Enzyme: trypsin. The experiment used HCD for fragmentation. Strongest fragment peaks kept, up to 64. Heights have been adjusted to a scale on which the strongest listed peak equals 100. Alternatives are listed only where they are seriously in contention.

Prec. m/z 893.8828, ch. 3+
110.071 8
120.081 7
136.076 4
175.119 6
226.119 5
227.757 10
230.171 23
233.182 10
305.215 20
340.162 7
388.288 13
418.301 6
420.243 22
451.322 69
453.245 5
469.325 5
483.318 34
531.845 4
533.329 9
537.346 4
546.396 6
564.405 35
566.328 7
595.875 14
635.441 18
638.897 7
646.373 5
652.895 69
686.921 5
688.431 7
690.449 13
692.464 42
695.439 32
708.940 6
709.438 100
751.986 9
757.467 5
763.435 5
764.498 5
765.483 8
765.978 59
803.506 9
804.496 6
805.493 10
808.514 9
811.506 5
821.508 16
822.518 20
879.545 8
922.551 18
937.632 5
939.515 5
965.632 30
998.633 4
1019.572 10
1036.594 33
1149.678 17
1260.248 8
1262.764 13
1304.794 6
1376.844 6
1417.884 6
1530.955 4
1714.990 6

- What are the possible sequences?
  [+304.2071]-DLK[+304.2071]PQNLLINTEGAIK[+304.2071]
Match confidence: confident, 99%

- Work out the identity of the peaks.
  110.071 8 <?>
120.081 7 <?>
136.076 4 <?>
175.119 6 <?>
226.119 5 <internal-PQ>
227.757 10 <?>
230.171 23 <?>
233.182 10 <?>
305.215 20 <cleaved tag>
340.162 7 <internal-PQN>
388.288 13 <?>
418.301 6 <?>
420.243 22 <b1+>
451.322 69 <y1+>
453.245 5 <internal-PQNL>
469.325 5 <?>
483.318 34 <b3++>
531.845 4 <b4++>
533.329 9 <b2+>
537.346 4 <?>
546.396 6 <y2-H2O+>
564.405 35 <y2+>
566.328 7 <internal-PQNLL>
595.875 14 <b5++>
635.441 18 <y3+>
638.897 7 <?>
646.373 5 <?>
652.895 69 <b6++>
686.921 5 <?>
688.431 7 <y10++>
690.449 13 <?>
692.464 42 <y4+>
695.439 32 <?>
708.940 6 <?>
709.438 100 <b7++>
751.986 9 <?>
757.467 5 <b8-NH3++>
763.435 5 <?>
764.498 5 <?>
765.483 8 <?>
765.978 59 <b8++>
803.506 9 <y5-H2O+>
804.496 6 <?>
805.493 10 <?>
808.514 9 <?>
811.506 5 <?>
821.508 16 <y5+>
822.518 20 <b9++>
879.545 8 <b10++>
922.551 18 <y6+>
937.632 5 <a3+>
939.515 5 <?>
965.632 30 <b3+>
998.633 4 <?>
1019.572 10 <y7-NH3+>
1036.594 33 <y7+>
1149.678 17 <y8+>
1260.248 8 <?>
1262.764 13 <y9+>
1304.794 6 <b6+>
1376.844 6 <?>
1417.884 6 <b7+>
1530.955 4 <b8+>
1714.990 6 <y13+>

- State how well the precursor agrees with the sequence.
  Calculated m/z: 893.8790; error: +4.2 ppm.